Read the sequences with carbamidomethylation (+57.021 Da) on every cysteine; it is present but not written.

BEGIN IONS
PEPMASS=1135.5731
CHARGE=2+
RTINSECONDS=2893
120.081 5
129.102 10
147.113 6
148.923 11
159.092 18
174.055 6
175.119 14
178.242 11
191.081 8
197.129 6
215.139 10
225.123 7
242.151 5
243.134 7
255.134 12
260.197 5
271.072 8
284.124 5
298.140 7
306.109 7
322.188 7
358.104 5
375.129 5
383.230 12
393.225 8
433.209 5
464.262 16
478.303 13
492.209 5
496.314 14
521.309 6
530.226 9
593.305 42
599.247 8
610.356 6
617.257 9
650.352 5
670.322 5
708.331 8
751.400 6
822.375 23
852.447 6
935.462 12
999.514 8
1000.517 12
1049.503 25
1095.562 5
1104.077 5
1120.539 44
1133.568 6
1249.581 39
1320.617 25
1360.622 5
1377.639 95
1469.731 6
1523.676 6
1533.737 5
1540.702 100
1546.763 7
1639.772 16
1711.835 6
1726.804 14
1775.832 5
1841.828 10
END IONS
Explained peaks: 147.113 [y1]; 260.197 [y2]; 521.309 [y4]; 650.352 [y5]; 751.400 [y6]; 852.447 [y7]; 999.514 [y8]; 255.134 [b2]; 383.230 [b3]; 496.314 [b4]; 610.356 [b5]; 129.102 [y1-H2O]; 935.462 [y16-H2O++]; 478.303 [b4-H2O]; 120.081 [immonium F]
Ranked matches: {"(+26.02)-IDKLNQADSM(+15.99)IFTTENFLK": "strong, 85%"}
Mods: an acetaldehyde adduct on the N-terminus and oxidation on M10; Precursor mass error: +0.7 ppm; Share of listed intensity explained: 15%; Bond coverage: 11 of 18

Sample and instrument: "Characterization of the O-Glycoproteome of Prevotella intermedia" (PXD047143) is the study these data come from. organism=Prevotella intermedia ATCC 25611 = DSM 20706. Experimental condition: strain: ATCC 25611. Digestion: trypsin. Instrument: Orbitrap Fusion Lumos; fragmentation: HCD.